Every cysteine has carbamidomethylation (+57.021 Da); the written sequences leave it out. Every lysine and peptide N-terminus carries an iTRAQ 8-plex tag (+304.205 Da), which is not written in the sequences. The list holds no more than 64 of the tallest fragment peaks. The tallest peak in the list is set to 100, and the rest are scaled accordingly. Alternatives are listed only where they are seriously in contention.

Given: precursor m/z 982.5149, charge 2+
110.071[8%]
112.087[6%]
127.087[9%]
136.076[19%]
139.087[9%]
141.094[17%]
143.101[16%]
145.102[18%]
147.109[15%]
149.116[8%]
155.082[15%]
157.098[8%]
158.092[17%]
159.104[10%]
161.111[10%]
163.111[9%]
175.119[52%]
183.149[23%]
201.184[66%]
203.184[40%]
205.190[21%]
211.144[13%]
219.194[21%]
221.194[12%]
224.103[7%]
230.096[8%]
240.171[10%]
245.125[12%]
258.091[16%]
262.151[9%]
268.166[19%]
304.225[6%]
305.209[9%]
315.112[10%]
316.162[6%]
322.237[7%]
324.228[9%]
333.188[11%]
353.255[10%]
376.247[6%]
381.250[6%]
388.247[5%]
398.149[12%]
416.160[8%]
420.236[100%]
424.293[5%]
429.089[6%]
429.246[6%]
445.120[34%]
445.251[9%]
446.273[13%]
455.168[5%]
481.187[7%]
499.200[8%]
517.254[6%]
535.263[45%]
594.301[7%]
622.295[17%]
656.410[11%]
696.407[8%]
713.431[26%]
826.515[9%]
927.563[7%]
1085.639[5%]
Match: N(+0.98)DSPCGTTIGPILASR, probable, 90%
PTMs: deamidation on N1 | Elemental formula: C75[13C]7H138N23[15N]O29S | Monoisotopic mass: 1962.9987 Da | Matched intensity: 45% | Cleavages seen: 12 of 15 | Protein: Aspartyl aminopeptidase (Dnpep, A6JW17)
Annotation: {"R-NH3 immonium": 112.087, "y1-NH3+": 158.092, "y1+": 175.119, "y2-NH3+": 245.125, "y2+": 262.151, "internal-IGP": 268.166, "tag ion": 305.209, "internal-PCG": 315.112, "y3-NH3+": 316.162, "internal-PIL": 324.228, "y3+": 333.188, "internal-IGPI": 381.250, "internal-PCGT": 416.160, "b1+": 420.236, "y4-NH3+": 429.246, "y4+": 446.273, "b2-H2O+": 517.254, "b2+": 535.263, "a3+": 594.301, "b3+": 622.295, "y6+": 656.410, "y7-NH3+": 696.407, "y7+": 713.431, "y8+": 826.515, "y9+": 927.563, "y11+": 1085.639}

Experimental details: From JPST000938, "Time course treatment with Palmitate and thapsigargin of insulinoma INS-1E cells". This one is from Rattus rattus. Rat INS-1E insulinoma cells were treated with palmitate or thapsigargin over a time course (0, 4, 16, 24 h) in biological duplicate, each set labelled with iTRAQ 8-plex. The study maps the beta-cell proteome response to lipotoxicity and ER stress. Recorded for this sample: material: INS-1E insulinoma cells; strain: INS-1E. The proteins were cleaved with trypsin. How were the spectra acquired? On LTQ Orbitrap Velos, using HCD.